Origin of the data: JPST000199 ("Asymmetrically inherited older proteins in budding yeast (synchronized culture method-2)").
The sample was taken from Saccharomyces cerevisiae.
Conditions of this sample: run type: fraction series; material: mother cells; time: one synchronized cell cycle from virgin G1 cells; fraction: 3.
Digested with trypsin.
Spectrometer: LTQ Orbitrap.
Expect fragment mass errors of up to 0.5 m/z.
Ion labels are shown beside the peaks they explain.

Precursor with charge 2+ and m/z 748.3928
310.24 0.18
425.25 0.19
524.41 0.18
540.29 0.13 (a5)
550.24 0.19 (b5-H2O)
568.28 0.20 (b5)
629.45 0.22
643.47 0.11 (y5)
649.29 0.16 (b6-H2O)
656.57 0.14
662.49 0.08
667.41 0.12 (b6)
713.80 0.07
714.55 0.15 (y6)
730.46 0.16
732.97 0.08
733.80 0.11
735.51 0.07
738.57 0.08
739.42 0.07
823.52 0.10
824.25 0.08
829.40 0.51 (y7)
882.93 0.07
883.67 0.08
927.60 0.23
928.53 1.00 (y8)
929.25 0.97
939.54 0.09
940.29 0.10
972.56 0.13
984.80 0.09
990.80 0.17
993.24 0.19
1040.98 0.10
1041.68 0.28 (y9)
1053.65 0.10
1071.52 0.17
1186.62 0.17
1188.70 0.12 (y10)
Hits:
* YGSFIVDALVDYK(+6) [0.99]
Monoisotopic mass: 1494.7702 Da
Precursor error: +0.6 ppm
Explained intensity: 40%
Bonds covered: 6 of 12
Observed mass: 1494.771 Da